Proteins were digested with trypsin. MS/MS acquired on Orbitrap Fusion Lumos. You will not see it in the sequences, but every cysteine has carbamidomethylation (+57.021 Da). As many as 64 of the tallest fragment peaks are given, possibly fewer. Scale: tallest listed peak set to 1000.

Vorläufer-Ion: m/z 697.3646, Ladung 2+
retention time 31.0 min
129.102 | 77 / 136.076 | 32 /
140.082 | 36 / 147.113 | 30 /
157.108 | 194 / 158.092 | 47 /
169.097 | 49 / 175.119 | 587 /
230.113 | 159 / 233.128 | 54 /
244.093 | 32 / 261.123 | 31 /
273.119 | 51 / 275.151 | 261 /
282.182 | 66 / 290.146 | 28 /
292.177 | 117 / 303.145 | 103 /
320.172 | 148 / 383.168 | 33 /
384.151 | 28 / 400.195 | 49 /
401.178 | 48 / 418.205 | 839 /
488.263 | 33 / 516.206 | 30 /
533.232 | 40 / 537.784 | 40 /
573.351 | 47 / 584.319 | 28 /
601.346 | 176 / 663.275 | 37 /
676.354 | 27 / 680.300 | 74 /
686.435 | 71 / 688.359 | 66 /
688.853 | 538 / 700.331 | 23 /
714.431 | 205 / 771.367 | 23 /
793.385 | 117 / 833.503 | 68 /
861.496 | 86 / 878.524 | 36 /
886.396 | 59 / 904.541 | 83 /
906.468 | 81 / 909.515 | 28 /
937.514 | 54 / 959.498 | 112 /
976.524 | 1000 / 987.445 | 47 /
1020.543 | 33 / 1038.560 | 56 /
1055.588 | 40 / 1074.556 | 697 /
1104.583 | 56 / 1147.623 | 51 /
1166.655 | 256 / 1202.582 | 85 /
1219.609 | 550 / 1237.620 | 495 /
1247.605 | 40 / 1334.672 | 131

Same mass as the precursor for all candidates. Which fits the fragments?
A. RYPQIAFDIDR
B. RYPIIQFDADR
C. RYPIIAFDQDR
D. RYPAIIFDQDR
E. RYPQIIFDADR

Choice D (RYPAIIFDQDR). b and y ions that find a matching peak: 8 for A, 8 for B, 14 for C, 18 for D and 8 for E.

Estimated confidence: 0.99
Assignments:
imm. Y: 136.076
y1-H2O: 157.108
y1-NH3: 158.092
int. PA: 169.097
y1: 175.119
int. YP-CO: 233.128
int. DQ: 244.093
int. YP: 261.123
y2-NH3: 273.119
int. PAI: 282.182
y2: 290.146
a2: 292.177
b2-NH3: 303.145
b2: 320.172
b3-NH3: 400.195
y3-NH3: 401.178
y3: 418.205
b4: 488.263
y4-NH3: 516.206
y4: 533.232
y9 2+: 537.784
a5: 573.351
b5-NH3: 584.319
b5: 601.346
y5-NH3: 663.275
y5: 680.300
a6: 686.435
prec-H2O 2+: 688.359
prec-NH3 2+: 688.853
b6: 714.431
y6: 793.385
a7: 833.503
b7: 861.496
y7: 906.468
b8-NH3: 959.498
b8: 976.524
y9: 1074.556
b9: 1104.583
b10-NH3: 1202.582
b10: 1219.609
y10: 1237.620